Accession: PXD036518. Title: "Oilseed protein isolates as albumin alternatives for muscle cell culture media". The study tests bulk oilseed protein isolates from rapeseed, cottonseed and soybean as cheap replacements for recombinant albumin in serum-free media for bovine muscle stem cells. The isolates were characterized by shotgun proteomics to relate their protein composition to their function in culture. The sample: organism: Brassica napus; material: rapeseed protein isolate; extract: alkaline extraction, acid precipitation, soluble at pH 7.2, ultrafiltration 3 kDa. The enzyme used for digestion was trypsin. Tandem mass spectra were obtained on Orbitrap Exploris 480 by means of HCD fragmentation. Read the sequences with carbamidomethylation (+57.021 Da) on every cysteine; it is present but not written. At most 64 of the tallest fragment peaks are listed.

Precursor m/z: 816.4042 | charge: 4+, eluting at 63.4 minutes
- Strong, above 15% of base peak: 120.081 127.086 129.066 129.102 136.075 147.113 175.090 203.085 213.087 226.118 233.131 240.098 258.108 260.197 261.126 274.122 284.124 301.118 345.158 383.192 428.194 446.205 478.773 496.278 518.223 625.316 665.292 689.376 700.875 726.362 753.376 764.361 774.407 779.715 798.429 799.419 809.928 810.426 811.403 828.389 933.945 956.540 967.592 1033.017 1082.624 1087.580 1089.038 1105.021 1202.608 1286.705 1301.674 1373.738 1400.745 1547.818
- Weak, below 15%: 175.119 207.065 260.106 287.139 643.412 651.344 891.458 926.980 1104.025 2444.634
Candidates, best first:
#1 AMAATPADVIEQPDAYAFVVDMPGIKGDEIK | 99%
Modifications: none
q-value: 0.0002
Protein: (rape) hypothetical protein (DARMORV10_A10P25740.1, I7DDY9)
Location: 40-70
Species: Brassica napus
Observed mass: 3261.588 Da
Identified fragments: 129.102: y1-H2O, 956.540: y9, 1033.017: y19++, 284.124: int(PAD), 175.090: a2, 203.085: b2, 1202.608: y11, 383.192: int(PADV), 1301.674: y12, 120.081: imm(F), 1087.580: y10, 136.075: imm(Y), 828.389: b9, 274.122: b3, 1400.745: y13, 810.426: y15++ iso1, 1547.818: y14, 147.113: y1, 625.316: int(PADVIE), 496.278: int(PADVI), 213.087: int(PD), 774.407: y14++, 240.098: int(EQ-H2O), 478.773: y9++, 809.928: y15++, 518.223: int(PDAYA), 260.197: y2, 226.118: int(QP), 446.205: b5, 345.158: b4, 700.875: y13++, 428.194: b5-H2O, 665.292: int(PDAYAF), 689.376: y6, 258.108: int(EQ), 891.458: y16++, 926.980: y17++, 651.344: y12++